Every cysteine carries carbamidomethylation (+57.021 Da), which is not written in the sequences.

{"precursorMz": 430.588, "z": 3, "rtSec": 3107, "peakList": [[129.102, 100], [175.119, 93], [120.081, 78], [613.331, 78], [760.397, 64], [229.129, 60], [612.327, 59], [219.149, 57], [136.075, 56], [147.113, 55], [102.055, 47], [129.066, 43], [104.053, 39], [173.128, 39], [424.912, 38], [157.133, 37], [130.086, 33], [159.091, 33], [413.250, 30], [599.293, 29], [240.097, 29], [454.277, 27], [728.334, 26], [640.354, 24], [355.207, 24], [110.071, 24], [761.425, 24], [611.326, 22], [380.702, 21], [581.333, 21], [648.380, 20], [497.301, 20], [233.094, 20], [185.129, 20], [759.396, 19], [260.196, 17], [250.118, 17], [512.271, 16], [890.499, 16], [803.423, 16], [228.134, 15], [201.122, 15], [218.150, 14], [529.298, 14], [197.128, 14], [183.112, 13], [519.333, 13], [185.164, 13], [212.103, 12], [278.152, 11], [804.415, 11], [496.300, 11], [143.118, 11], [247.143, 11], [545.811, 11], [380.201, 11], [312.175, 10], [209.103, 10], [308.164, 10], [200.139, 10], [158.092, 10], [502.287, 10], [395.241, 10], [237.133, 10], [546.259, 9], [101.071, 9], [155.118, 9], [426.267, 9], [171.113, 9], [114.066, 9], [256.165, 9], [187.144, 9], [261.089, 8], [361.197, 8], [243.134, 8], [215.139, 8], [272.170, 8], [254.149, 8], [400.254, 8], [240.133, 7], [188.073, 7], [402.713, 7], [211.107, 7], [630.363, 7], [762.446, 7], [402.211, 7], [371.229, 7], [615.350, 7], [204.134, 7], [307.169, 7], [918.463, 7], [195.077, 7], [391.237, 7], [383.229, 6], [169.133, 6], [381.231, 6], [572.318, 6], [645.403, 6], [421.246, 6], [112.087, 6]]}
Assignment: KASLEIEKLMK
ID confidence: 75%
Close rivals: KASLELEKLMK, probability 25%
What each peak is, taking the likeliest candidate: y1-H2O at 129.102 | y1 at 147.113 | immonium E at 102.055 | immonium M at 104.053 | precursor-NH3+++ at 424.912 | y1-NH3 at 130.086 | y10++ at 581.333 | y5 at 648.380 | b5-NH3 at 512.271 | y7 at 890.499 | b5 at 529.298 | b2-NH3 at 183.112 | y4 at 519.333 | y2 at 278.152 | y9++ at 545.811 | b2 at 200.139 | b4 at 400.254 | y5-H2O at 630.363 | y3 at 391.237 | b4-NH3 at 383.229 | y6++ at 381.231 | b10++ at 572.318
Probably mixed in: EQLNYWVHAK/3 at m/z 429.89, with y2 at 218.150 | y3 at 355.207 | y4 at 454.277 | y5 at 640.354 | y6 at 803.423

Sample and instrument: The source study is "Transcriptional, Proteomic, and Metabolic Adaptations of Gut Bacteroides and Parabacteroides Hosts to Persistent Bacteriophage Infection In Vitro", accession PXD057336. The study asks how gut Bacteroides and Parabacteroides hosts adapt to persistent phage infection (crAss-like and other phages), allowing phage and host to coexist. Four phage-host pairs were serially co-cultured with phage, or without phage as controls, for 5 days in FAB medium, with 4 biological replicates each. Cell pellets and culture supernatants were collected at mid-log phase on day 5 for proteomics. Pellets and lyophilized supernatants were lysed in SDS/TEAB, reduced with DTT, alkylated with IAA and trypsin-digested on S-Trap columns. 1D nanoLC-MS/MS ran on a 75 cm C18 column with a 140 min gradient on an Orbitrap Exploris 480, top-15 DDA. Proteins were cut into peptides with trypsin. Measured on Orbitrap Exploris 480 (HCD).